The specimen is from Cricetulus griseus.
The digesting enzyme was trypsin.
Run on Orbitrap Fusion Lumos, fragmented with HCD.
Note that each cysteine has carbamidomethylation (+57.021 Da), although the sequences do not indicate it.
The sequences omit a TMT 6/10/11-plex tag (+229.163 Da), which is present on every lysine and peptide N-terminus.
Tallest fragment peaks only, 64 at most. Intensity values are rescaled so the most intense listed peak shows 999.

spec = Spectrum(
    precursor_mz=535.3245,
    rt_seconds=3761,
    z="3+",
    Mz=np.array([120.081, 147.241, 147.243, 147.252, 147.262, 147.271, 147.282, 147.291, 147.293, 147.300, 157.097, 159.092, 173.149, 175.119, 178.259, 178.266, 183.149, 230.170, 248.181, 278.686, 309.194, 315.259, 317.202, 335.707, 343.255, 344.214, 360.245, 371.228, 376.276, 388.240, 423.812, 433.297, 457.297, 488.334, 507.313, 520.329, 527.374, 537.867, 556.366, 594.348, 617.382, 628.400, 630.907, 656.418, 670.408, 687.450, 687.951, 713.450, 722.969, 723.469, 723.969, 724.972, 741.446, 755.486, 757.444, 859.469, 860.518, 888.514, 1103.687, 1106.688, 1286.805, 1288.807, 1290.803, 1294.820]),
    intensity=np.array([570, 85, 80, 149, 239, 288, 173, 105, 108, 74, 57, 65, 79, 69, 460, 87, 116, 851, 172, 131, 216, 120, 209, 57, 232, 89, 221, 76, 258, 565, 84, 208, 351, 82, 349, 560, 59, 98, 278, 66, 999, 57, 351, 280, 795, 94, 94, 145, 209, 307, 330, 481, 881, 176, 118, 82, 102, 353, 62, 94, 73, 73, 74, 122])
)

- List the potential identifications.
  NLVNAFVPSGK
Confidence: confident, 99%

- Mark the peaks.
  120.081 = imm(F) | 230.170 = whole tag | 309.194 = y4++ | 344.214 = b1 | 376.276 = y1 | 433.297 = y2 | 457.297 = b2 | 520.329 = y3 | 556.366 = b3 | 617.382 = y4 | 670.408 = b4 | 713.450 = a5 | 741.446 = b5 | 860.518 = a6 | 888.514 = b6

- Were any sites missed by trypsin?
  Zero.

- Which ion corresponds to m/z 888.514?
  The identity of the m/z 888.514 peak is b6: the first 6 residues (NLVNAF), charge 1+.